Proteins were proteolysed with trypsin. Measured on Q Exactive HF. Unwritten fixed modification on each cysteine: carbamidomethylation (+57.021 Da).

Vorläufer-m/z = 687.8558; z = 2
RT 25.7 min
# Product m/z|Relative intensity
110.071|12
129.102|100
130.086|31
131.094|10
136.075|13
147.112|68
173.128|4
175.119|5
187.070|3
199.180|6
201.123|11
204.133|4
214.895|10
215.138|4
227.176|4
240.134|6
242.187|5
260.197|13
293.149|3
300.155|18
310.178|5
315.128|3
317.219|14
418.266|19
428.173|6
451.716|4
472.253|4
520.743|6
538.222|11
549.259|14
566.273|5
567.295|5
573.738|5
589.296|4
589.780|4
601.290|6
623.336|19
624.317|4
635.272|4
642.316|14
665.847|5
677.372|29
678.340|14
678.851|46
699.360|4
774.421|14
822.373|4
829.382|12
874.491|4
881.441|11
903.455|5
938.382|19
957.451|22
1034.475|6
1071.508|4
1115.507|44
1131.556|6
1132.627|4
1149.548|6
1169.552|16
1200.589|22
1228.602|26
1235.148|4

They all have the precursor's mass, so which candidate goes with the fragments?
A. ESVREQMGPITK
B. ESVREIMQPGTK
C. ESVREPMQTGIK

It is C, ESVREPMQTGIK.

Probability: 99%
Fragment annotation: 147.112 [y1 +K]; 260.197 [y2 +I]; 317.219 [y3 +G]; 418.266 [y4 +T]; 677.372 [y6 +MQ]; 774.421 [y7 +P]; 903.455 [y8 +E]; 623.336 [y11(2+) +SVR]; 472.253 [b4]; 601.290 [b5 +E]; 829.382 [b7 +PM]; 957.451 [b8 +Q]; 1115.507 [b10 +TG]; 1228.602 [b11 +I]; 129.102 [y1-18]; 130.086 [y1-17]; 242.187 [y2-18]; 520.743 [b9-18(2+)]; 549.259 [b10-18(2+)]; 678.851 [prec-18(2+)]